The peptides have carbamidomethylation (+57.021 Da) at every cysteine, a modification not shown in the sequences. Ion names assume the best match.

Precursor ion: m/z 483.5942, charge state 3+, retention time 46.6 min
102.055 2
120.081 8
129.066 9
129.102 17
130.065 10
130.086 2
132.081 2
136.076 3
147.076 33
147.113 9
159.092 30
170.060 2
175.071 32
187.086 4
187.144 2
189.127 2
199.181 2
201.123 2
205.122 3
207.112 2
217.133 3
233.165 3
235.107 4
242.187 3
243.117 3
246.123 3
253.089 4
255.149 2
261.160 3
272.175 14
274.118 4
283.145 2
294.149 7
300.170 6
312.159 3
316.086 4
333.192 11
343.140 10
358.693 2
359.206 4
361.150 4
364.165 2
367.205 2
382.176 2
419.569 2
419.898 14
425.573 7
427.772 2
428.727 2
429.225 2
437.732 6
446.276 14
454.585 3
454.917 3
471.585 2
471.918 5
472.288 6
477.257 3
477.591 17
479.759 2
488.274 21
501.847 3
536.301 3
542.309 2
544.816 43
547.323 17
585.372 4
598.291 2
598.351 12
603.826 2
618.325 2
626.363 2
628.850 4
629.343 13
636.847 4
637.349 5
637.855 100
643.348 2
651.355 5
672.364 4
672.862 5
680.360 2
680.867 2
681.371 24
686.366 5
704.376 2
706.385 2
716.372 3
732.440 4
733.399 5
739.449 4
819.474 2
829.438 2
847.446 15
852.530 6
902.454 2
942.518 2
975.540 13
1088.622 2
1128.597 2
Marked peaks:
147.113 → y1 +K
333.192 → y2 +W
446.276 → y3 +L
547.323 → y4 +T
733.399 → y5 +W
367.205 → y5 2+
847.446 → y6 +N
975.540 → y7 +K
488.274 → y7 2+
1088.622 → y8 +I
544.816 → y8 2+
637.855 → y9 2+ +W
425.573 → y9 3+
681.371 → y10 2+ +S
454.585 → y10 3+
175.071 → b2 +SS
361.150 → b3 +W
716.372 → b6 +IKN
358.693 → b6 2+
902.454 → b7 +W
129.102 → y1-H2O
130.086 → y1-NH3
829.438 → y6-H2O
479.759 → y7-NH3 2+
536.301 → y8-NH3 2+
628.850 → y9-H2O 2+
629.343 → y9-NH3 2+
672.364 → y10-H2O 2+
672.862 → y10-NH3 2+
343.140 → b3-H2O
147.076 → a2
477.591 → precursor-H2O 3+
242.187 → int. IK
246.123 → int. SW-CO
272.175 → int. WI-CO
274.118 → int. SW
300.170 → int. WI
429.225 → int. KNW
542.309 → int. WIKN
159.092 → Imm-W
454.917 → y10 3+ isotope
Peptide call: SSWIKNWTLWK (0.99)
Elemental formula: C71H101N17O16
Monoisotopic mass: 1447.7612 Da
Precursor neutral mass: 1447.761 Da

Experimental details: Sample details: run type: standard. Note that fragmentation was by HCD. Origin: chemical peptide synthesis.